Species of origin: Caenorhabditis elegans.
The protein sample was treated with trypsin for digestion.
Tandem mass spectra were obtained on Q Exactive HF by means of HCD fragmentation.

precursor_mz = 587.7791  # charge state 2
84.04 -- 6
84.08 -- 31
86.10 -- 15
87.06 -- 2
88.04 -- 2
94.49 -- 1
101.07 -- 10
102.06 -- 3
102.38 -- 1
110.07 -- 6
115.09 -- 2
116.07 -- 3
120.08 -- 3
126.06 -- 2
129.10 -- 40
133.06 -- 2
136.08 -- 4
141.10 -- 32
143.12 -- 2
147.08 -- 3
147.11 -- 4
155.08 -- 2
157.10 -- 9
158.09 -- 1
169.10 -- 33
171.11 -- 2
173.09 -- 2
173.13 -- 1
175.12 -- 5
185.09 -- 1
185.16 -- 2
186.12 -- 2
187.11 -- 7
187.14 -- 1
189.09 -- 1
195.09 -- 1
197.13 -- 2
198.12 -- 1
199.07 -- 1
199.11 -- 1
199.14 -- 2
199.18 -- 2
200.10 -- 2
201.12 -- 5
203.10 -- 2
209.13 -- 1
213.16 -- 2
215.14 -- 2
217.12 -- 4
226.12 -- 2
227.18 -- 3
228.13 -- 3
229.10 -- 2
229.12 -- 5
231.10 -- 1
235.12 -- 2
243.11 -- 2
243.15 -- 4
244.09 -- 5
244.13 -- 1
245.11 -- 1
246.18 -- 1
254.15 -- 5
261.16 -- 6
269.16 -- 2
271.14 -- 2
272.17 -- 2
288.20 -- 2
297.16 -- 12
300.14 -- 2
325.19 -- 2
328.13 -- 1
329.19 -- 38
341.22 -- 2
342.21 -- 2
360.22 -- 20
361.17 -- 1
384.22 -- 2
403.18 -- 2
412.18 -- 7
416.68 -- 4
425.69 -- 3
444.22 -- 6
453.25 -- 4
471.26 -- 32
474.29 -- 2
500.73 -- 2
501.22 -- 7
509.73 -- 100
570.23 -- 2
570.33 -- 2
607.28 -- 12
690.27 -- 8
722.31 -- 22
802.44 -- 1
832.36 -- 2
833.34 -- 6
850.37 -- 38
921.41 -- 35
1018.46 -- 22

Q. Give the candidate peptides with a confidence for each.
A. {"GVPAQDYDGPR": 0.99}

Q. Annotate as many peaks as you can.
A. 175.12 y1 +R, 272.17 y2 +P, 329.19 y3 +G, 444.22 y4 +D, 607.28 y5 +Y, 722.31 y6 +D, 850.37 y7 +Q, 425.69 y7^2+, 921.41 y8 +A, 1018.46 y9 +P, 509.73 y9^2+, 157.10 b2 +GV, 254.15 b3 +P, 325.19 b4 +A, 453.25 b5 +Q, 158.09 y1-NH3, 832.36 y7-H2O, 833.34 y7-NH3, 416.68 y7-H2O^2+, 500.73 y9-H2O^2+, 501.22 y9-NH3^2+, 129.10 a2, 141.10 int PA-CO, 155.08 int GP, 169.10 int PA, 197.13 int VP, 200.10 int AQ, 244.09 int QD, 297.16 int PAQ, 412.18 int PAQD, 690.27 int PAQDYD, 84.04 imm(Q-NH3), 88.04 imm(D), 101.07 imm(Q), 136.08 imm(Y)

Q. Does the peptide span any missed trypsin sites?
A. No missed cleavages.

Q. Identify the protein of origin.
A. Protein disulfide-isomerase (pdi-3, G5ED07), residues 104 to 114.

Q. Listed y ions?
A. y1, y2, y3, y4, y5, y6, y7, y8 and y9.

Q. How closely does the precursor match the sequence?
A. Calc. m/z 587.7780, error +1.9 ppm.